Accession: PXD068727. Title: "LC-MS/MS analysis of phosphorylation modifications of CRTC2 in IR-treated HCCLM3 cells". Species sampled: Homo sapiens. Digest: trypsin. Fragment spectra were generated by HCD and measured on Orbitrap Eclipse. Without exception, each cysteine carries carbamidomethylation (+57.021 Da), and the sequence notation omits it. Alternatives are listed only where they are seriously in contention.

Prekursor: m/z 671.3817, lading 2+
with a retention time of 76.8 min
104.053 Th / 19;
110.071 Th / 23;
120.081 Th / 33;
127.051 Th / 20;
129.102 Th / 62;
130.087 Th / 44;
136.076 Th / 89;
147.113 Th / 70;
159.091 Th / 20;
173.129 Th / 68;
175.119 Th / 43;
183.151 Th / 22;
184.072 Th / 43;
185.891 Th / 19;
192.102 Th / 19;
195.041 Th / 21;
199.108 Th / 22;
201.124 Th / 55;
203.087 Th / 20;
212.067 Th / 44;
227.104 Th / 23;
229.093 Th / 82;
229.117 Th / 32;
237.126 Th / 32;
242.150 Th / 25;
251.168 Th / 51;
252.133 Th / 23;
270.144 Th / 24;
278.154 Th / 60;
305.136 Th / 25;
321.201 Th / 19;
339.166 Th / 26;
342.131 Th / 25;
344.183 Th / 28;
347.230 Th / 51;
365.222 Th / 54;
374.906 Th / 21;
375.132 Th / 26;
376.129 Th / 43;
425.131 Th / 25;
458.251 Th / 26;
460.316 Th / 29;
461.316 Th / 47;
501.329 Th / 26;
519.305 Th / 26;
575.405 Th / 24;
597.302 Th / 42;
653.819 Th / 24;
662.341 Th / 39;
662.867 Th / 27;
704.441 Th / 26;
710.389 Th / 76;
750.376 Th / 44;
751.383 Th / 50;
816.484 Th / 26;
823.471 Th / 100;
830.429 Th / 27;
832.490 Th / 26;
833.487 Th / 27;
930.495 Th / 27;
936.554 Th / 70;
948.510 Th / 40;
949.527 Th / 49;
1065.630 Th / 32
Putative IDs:
  RPVEDLILQMK - 99%
Precursor error: +0.2 ppm
Taxon: Homo sapiens
Precursor neutral mass: 1340.749 Da
Order not shown by the fragments: R1-D5
Peak identities: y1 at 147.113, y2 at 278.154, y4 at 519.305, b5 at 597.302, b6 at 710.389, b7 at 823.471, b8 at 936.554, y1-H2O at 129.102, y1-NH3 at 130.087, p-NH3++ at 662.867, immonium M at 104.053